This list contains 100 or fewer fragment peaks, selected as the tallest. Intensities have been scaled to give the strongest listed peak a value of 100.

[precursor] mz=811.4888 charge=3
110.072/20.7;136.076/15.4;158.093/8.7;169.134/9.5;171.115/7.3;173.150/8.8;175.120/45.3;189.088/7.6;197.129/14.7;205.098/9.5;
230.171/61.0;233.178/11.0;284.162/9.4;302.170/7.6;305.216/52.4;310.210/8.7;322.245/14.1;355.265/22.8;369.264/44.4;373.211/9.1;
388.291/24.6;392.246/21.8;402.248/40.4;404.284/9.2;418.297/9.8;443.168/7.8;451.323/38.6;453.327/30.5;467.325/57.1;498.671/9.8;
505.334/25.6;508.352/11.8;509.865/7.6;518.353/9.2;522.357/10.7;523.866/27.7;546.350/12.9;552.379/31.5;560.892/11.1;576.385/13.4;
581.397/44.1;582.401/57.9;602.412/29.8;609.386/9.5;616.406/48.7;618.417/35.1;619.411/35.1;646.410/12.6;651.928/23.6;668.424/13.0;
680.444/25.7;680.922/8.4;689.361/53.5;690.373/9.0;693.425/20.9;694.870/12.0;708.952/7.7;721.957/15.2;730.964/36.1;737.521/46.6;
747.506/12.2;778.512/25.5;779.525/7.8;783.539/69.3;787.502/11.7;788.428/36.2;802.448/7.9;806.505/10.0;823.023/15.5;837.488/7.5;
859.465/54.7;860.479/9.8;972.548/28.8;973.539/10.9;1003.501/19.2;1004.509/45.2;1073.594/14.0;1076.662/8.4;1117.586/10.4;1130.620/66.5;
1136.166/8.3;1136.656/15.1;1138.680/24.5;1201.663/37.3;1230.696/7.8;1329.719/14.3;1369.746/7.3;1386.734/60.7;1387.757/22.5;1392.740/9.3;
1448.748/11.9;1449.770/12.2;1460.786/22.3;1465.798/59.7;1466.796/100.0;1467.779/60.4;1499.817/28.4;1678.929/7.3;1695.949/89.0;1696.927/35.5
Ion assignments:
y1: 175.120
y4: 402.248
y7: 689.361
y8: 788.428
y9: 859.465
y10: 972.548
y11: 1073.594
y12: 1130.620
y13: 1201.663
y14: 1329.719
y15: 1386.734
y16: 1499.817
y18: 1695.949
b1: 737.521
b1^2: 369.264
b3^2: 467.325
b4^2: 523.866
b5^2: 552.379
b6^2: 616.406
b7^2: 651.928
b8^2: 680.444
b9^2: 730.964
b10^2: 787.502
b11^2: 823.023
y1-NH3: 158.093
y18-NH3: 1678.929
b9-H2O^2: 721.957
tag ion: 305.216
Rank 1: [+304.2071]-K[+304.2071]PVLGQAGTLAVGTEGGLR
Match probability: 0.99
Could also be: none found
Monoisotopic mass: 2431.4408 Da
Mass error: +1.6 ppm
Share of listed intensity explained: 42%
Bond coverage: 13 of 18
Protein match: Alpha-mannosidase 2C1 (Man2c1, Q91W89)
Position in protein: 749-767
Species: Mus musculus

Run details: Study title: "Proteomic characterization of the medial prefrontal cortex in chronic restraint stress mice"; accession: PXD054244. The material is from Mus musculus. Sample conditions: material: medial prefrontal cortex. The peptides result from digestion with trypsin. The instrument used was Orbitrap Fusion Lumos.